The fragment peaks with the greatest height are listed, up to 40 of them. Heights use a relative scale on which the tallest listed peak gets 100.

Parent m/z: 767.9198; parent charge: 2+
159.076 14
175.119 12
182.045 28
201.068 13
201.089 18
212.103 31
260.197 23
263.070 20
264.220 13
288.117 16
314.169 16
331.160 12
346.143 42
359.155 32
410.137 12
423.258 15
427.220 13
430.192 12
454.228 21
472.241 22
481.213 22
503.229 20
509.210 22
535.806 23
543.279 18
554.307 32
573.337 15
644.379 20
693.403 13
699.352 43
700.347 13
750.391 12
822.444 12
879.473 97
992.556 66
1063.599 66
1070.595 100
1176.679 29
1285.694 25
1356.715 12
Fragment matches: y2 at 264.220, y6 at 693.403, y7 at 822.444, y8 at 879.473, y9 at 992.556, y10 at 1063.599, y11 at 1176.679, b2 at 159.076, b4 at 359.155, b5 at 472.241, b6 at 543.279, b3-H2O at 212.103, b5-H2O at 454.228, a4 at 331.160, internal-AE at 201.089, internal-SAE at 288.117, internal-AEL at 314.169, internal-NSEV at 430.192
Sequence: ASAELALGENSEVLK[Label:2H(4)] (0.99)
Modified residues: a SILAC label on K15
Formula: C65H107[2H]4N17O25
Theoretical neutral mass: 1533.8188 Da
Error: +4.1 ppm
Share of listed intensity explained: 49%
Cleavages seen: 8 of 14
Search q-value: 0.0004
From protein: Aspartate aminotransferase, mitochondrial (GOT2, P00505)
Species: Homo sapiens

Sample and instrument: Sample source (organism): Homo sapiens. The peptides result from digestion with trypsin. These are HCD spectra acquired on Q Exactive Plus.